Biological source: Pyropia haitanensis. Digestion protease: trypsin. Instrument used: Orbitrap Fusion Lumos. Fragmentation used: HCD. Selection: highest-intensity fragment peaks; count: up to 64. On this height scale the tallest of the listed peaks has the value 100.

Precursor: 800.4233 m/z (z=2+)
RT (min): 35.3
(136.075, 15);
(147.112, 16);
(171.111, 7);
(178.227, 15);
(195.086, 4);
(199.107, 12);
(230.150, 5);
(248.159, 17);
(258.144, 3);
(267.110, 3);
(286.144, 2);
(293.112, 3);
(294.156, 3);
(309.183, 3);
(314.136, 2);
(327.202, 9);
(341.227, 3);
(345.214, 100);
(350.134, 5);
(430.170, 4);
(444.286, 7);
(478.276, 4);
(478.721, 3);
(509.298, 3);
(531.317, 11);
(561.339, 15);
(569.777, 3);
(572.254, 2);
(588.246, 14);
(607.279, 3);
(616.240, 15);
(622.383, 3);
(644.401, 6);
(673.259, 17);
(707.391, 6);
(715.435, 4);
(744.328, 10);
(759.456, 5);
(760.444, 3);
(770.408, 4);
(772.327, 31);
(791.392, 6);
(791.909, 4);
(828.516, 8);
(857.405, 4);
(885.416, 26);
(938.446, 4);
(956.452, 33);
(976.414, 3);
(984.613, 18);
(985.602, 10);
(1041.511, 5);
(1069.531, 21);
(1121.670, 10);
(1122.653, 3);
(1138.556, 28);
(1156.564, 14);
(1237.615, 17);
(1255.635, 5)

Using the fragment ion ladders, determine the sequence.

The precursor has m/z 800.4233 and charge 2+, which gives a neutral mass of 1598.832 Da.

y series, C-terminal end first, starting from the mass of water plus a proton (19.018):
y1 147.112: +128.094 = K
y2 248.159: +101.047 = T
y3 345.214: +97.055 = P
y4 444.286: +99.072 = V
y5 531.317: +87.031 = S
y6 644.401: +113.084 = L/I
y7 715.435: +71.034 = A
y8 828.516: +113.081 = L/I
y(n) 984.613: +156.097 = a gap that may be R, or G + V (this step gives no order)
y(n) 1121.670: +137.057 = H
What is left from the last y ion to MH+: 478.17 = a stretch of undetermined residues

In the b series, reading runs from the N-terminus and begins at a proton (1.007):
b(n) 350.134: +349.127 = a gap that may be W + Y (this step gives no order)
b(n) 616.240: +266.106 = a gap that may be E + H (this step gives no order)
b(n) 673.259: +57.019 = G
b(n) 772.327: +99.068 = V
b(n) 885.416: +113.089 = L/I
b(n) 956.452: +71.036 = A
b(n) 1069.531: +113.079 = L/I
b(n) 1156.564: +87.033 = S
b(n) 1255.635: +99.071 = V
Beyond the last b ion, up to the whole peptide (MH+, less water): 326.19 = a stretch of undetermined residues

Between the cleavages of b 350.134 and y 1121.670, by the precursor mass: 129.04 = E

So far the sequence reads [gap 349.127]EHGVLALSVPTK, with masses in place of the unread parts. Leu and Ile weigh the same, so both are written L.

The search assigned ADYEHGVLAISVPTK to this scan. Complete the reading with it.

ADY accounts for the 349.127 gap (calc. 349.127).
Peptide mass: 1598.830 Da (calculated).

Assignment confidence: near certain, 99%
Fragment assignments:
y3+ 345.214
b9+ 956.452
b7+ 772.327
b11-H2O+ 1138.556
b8+ 885.416
b10+ 1069.531
y10+ 984.613
b6+ 673.259
b12-H2O+ 1237.615
y2+ 248.159
y1+ 147.112
b5+ 616.240
imm. Y 136.075
y11++ 561.339
b11+ 1156.564
a5+ 588.246
internal PT 199.107
y5+ 531.317
a7+ 744.328
y11+ 1121.670
y3-H2O+ 327.202
y8+ 828.516
internal PT-CO 171.111
y4+ 444.286
y6+ 644.401
y13++ 707.391
b3+ 350.134
b12+ 1255.635
y2-H2O+ 230.150
y7+ 715.435
internal HG 195.086
precursor-NH3++ 791.909
internal YEH 430.170
b9-H2O+ 938.446
b11-H2O++ 569.777
internal HGV 294.156
b9++ 478.721
internal YE 293.112
internal EH 267.110